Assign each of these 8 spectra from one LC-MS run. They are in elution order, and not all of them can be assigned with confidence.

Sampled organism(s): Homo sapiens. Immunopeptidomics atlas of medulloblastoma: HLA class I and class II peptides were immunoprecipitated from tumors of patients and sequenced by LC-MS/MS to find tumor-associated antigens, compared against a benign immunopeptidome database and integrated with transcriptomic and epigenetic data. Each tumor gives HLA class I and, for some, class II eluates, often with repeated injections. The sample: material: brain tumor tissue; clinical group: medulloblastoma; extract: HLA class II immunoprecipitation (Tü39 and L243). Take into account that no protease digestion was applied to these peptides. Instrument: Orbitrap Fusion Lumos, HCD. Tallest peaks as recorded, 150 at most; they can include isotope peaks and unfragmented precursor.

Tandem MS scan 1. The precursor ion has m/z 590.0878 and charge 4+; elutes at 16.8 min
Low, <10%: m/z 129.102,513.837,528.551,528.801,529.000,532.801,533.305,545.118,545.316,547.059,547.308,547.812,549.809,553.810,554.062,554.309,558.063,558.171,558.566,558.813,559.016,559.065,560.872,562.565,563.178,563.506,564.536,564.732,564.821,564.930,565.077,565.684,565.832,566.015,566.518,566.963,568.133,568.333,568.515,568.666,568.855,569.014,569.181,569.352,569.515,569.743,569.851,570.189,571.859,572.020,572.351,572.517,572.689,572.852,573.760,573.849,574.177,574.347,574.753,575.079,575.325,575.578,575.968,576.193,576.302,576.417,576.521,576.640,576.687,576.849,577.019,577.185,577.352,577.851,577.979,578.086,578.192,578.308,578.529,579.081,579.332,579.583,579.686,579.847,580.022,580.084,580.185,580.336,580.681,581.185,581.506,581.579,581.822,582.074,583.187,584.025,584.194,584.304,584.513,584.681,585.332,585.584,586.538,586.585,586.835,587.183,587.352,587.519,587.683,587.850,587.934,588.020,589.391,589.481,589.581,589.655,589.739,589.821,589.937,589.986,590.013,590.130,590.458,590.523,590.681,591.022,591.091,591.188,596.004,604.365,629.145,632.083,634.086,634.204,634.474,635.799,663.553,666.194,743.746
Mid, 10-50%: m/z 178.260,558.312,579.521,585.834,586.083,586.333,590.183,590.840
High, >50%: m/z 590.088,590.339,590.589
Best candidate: no peptide assigned

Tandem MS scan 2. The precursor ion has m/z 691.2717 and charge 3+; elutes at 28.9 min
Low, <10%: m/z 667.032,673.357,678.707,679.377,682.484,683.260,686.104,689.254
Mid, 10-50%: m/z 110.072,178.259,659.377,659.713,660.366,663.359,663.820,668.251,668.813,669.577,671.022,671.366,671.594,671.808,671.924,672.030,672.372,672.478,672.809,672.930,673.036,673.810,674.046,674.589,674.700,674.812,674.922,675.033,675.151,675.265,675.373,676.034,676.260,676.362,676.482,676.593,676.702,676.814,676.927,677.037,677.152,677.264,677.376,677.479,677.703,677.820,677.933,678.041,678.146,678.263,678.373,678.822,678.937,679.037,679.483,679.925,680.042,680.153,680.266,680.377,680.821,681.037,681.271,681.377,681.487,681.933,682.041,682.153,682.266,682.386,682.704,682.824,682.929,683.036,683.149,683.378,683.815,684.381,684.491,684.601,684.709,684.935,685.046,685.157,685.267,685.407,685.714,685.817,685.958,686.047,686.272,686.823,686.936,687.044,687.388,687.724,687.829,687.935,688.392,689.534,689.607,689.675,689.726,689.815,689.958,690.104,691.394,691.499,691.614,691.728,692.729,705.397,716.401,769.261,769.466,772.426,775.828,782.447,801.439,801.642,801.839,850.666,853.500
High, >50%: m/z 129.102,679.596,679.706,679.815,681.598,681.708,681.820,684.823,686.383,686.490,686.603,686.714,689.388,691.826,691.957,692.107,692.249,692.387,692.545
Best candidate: unassigned

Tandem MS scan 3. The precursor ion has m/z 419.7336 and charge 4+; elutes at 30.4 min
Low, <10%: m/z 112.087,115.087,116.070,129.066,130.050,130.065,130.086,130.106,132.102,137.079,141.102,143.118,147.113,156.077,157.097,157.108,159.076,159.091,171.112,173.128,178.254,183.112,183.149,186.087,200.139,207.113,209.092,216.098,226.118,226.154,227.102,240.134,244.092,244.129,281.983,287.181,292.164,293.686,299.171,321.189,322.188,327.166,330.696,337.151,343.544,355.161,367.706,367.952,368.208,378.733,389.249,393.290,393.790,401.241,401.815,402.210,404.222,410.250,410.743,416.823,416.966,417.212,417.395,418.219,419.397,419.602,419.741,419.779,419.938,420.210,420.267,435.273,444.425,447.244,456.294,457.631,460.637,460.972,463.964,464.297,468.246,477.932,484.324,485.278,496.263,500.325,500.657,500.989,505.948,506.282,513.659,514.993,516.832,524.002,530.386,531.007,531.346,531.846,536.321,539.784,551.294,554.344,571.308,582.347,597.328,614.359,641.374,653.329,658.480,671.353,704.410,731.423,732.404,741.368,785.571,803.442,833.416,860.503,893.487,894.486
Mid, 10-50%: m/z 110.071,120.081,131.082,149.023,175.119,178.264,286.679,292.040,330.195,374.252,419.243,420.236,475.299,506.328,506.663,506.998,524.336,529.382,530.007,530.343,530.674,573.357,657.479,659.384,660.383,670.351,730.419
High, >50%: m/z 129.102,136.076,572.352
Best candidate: INEKLGQYASPTAKR, 0.99
Formula: C73H122N22O23; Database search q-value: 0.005
Labelled peaks: y_1 (175.119), y_3 (374.252), y_4 (475.299), y_5 (572.352), y_5²⁺ (286.679), y_6 (659.384), y_6²⁺ (330.195), y_7 (730.419), y_8 (893.487), y_8²⁺ (447.244), y_10²⁺ (539.784), y_1-H2O (157.108), y_5-H2O (554.344), y_6-H2O (641.374), y_6-H2O²⁺ (321.189), b_4-NH3 (468.246), a_2 (200.139), internal-LGQ (299.171), imm(R-NH3) (112.087), imm(Y) (136.076), imm(Y) 13C (137.079), y_5²⁺ 13C (287.181), y_6²⁺ 13C (330.696), y_5 13C (573.357), y_6 13C (660.383), y_7 13C (731.423), y_8 13C (894.486)
Another precursor seems to contribute: SASRIVFEKKLRIK, 4+, precursor 419.52. Ions: y_1 (147.113), b_2 (159.076), b_4 (402.210), y_4 (529.382), b_6 (614.359), y_5 (657.479), y_6 (785.571)

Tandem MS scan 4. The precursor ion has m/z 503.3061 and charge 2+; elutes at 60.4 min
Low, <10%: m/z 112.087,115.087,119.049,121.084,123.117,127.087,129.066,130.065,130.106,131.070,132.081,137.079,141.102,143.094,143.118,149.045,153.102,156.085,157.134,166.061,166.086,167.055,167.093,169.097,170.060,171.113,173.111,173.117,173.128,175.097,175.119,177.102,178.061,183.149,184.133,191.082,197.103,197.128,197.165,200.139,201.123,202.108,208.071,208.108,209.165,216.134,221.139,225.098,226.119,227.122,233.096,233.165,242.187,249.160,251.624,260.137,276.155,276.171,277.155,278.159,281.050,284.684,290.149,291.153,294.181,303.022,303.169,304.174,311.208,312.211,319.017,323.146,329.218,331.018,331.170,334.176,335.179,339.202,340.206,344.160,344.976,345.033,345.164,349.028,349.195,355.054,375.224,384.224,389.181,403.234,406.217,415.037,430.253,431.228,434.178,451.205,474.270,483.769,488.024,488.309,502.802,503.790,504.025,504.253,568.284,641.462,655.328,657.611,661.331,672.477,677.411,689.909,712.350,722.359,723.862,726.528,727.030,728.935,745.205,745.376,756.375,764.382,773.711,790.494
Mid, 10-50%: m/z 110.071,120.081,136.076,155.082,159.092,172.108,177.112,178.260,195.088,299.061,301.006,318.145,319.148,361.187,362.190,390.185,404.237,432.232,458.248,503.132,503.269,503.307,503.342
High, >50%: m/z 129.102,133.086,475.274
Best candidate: unassigned

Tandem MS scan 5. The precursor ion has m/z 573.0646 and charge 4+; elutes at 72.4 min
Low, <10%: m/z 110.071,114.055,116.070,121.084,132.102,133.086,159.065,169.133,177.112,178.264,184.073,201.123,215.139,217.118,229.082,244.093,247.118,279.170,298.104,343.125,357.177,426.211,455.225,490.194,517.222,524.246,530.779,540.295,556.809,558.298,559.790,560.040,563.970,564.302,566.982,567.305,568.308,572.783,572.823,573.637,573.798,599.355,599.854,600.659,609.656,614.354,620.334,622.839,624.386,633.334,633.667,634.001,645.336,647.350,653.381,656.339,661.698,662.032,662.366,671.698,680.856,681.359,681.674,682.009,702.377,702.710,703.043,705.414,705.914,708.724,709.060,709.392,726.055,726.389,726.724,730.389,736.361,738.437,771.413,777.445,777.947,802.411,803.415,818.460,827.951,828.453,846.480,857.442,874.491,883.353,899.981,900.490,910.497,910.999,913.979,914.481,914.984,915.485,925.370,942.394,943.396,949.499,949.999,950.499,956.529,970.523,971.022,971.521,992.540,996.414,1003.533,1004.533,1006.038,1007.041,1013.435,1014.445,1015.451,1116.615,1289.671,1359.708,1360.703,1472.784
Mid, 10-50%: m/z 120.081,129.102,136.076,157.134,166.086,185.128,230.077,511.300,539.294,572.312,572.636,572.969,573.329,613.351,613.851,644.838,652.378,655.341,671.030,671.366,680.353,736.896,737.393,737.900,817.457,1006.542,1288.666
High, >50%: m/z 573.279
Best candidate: LAGDIEHPRAIALDPRDGILF, 0.98
Formula: C103H165N29O30; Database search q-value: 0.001
Labelled peaks: y_1 (166.086), y_2 (279.170), y_5 (564.302), y_7 (817.457), y_10 (1116.615), y_14²⁺ (777.445), y_16²⁺ (910.497), y_19³⁺ (702.377), y_20³⁺ (726.055), b_2 (185.128), b_4 (357.177), b_7 (736.361), b_10²⁺ (530.779), b_12²⁺ (622.839), b_14 (1472.784), b_14²⁺ (736.896), b_18²⁺ (949.499), b_18³⁺ (633.334), b_19²⁺ (1006.038), b_19³⁺ (671.030), b_20³⁺ (708.724), a_2 (157.134), internal-AGD (244.093), internal-PRDG (426.211), internal-PRDGI (539.294), internal-PRDGIL (652.378), imm(H) (110.071), imm(F) (120.081), imm(F) 13C (121.084), internal-PRDGI 13C (540.295), b_18³⁺ 13C (633.667), b_18³⁺ 13C2 (634.001), internal-PRDGIL 13C (653.381), b_19³⁺ 13C (671.366), b_19³⁺ 13C2 (671.698), y_19³⁺ 13C (702.710), y_19³⁺ 13C2 (703.043), b_20³⁺ 13C (709.060), b_20³⁺ 13C2 (709.392), y_20³⁺ 13C (726.389), y_20³⁺ 13C2 (726.724), b_14²⁺ 13C (737.393), b_14²⁺ 13C2 (737.900), y_14²⁺ 13C (777.947), y_7 13C (818.460), y_16²⁺ 13C (910.999), b_18²⁺ 13C (949.999), b_18²⁺ 13C2 (950.499), b_19²⁺ 13C (1006.542), b_19²⁺ 13C2 (1007.041)

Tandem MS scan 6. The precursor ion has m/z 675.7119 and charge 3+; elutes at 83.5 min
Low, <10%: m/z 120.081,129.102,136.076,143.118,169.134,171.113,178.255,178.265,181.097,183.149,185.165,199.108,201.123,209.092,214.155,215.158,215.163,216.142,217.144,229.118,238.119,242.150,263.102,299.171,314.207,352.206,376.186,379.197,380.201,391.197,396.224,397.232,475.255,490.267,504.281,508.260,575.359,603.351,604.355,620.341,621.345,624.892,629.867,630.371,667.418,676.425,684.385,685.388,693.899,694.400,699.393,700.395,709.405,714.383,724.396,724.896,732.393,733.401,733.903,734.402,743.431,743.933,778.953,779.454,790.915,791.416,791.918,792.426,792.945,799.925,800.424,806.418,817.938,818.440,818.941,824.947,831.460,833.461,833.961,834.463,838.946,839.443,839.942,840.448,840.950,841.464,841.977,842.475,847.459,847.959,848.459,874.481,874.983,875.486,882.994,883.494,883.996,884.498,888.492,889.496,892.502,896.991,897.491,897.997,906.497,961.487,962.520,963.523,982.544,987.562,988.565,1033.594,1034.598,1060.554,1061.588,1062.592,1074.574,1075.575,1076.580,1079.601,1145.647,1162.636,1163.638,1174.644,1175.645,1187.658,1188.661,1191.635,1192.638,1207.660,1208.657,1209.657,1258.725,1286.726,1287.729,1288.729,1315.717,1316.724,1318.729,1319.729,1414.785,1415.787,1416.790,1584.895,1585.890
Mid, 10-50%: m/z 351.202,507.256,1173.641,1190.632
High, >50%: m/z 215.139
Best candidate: EPGLQIWRVEKFDLVPV, 0.60
Labelled peaks: y_2 (215.139), y_3 (314.207), y_11²⁺ (694.400), b_9 (1079.601), b_13²⁺ (799.925), y_11-H2O²⁺ (685.388), b_2-H2O (209.092), b_4-H2O (379.197), b_5-H2O (507.256), b_6-H2O (620.341), b_7-H2O (806.418), b_8-H2O (962.520), b_9-H2O (1061.588), b_10-H2O (1190.632), b_11-H2O (1318.729), b_12-H2O²⁺ (733.401), b_13-H2O²⁺ (790.915), b_14-H2O²⁺ (847.459), b_14-NH3²⁺ (847.959), b_15-H2O²⁺ (896.991), a_2 (199.108), internal-GL-CO (143.118), internal-GL (171.113), internal-VE-CO (201.123), internal-LQ-CO (214.155), internal-VE (229.118), internal-LQ (242.150), internal-FD (263.102), internal-GLQ (299.171), internal-FDL (376.186), internal-KFD (391.197), internal-PGLQ (396.224), internal-FDLV (475.255), internal-VEKF (504.281), imm(F) (120.081), y_2 13C (216.142), y_2 13C2 (217.144), b_4-H2O 13C (380.201), b_5-H2O 13C (508.260), b_6-H2O 13C (621.345), b_12-H2O²⁺ 13C (733.903), b_12-H2O²⁺ 13C2 (734.402), b_13-H2O²⁺ 13C (791.416), b_13-H2O²⁺ 13C2 (791.918), b_13-H2O²⁺ 13C3 (792.426), b_13²⁺ 13C (800.424), b_14-NH3²⁺ 13C (848.459), b_15-H2O²⁺ 13C (897.491), b_15-H2O²⁺ 13C2 (897.997), b_8-H2O 13C (963.523), b_9-H2O 13C (1062.592), b_10-H2O 13C (1191.635), b_10-H2O 13C2 (1192.638), b_11-H2O 13C (1319.729)

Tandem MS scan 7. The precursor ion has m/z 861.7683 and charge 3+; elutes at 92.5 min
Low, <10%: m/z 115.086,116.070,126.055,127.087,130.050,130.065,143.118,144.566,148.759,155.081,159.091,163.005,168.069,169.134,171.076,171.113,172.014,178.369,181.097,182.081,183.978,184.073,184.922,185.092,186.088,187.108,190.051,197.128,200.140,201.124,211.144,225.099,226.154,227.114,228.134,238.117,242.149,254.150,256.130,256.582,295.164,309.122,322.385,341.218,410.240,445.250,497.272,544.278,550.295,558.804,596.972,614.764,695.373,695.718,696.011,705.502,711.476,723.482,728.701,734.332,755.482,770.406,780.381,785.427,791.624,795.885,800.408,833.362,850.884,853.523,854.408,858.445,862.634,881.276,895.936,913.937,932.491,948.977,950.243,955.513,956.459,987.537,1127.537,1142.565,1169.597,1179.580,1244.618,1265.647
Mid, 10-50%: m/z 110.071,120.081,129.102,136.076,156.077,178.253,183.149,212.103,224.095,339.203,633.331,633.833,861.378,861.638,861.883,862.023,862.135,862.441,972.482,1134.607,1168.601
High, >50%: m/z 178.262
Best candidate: ASPLQALDFFGNGPPVNYKTGNLY, 0.90
Formula: C120H175N29O35; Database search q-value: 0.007
Labelled peaks: y_1 (182.081), y_2 (295.164), y_6 (695.373), y_7 (858.445), y_8 (972.482), y_10 (1168.601), y_11 (1265.647), y_11²⁺ (633.331), b_3 (256.130), b_5 (497.272), b_3-H2O (238.117), b_6-H2O (550.295), a_3 (228.134), internal-PLQ (339.203), internal-PLQA (410.240), imm(F) (120.081), imm(Y) (136.076), y_11²⁺ 13C (633.833), y_10 13C (1169.597)

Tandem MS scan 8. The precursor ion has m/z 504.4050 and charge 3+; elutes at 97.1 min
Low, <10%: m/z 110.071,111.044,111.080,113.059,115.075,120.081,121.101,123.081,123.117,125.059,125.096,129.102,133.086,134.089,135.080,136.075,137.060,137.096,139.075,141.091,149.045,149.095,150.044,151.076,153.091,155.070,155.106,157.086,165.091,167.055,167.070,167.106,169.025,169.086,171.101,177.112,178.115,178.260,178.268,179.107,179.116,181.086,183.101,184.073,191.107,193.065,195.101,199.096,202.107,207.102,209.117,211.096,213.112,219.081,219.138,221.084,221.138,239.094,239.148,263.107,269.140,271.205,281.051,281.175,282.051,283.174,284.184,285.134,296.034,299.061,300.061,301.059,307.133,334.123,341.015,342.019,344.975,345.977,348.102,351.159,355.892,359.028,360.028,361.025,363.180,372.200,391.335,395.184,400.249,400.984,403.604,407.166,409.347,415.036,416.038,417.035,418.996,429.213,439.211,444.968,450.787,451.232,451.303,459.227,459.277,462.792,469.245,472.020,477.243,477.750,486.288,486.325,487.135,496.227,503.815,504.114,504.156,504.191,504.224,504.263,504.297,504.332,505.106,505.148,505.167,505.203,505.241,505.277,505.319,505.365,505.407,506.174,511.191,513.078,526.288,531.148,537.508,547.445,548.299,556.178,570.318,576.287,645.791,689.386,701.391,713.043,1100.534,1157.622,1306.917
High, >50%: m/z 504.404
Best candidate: no reliable match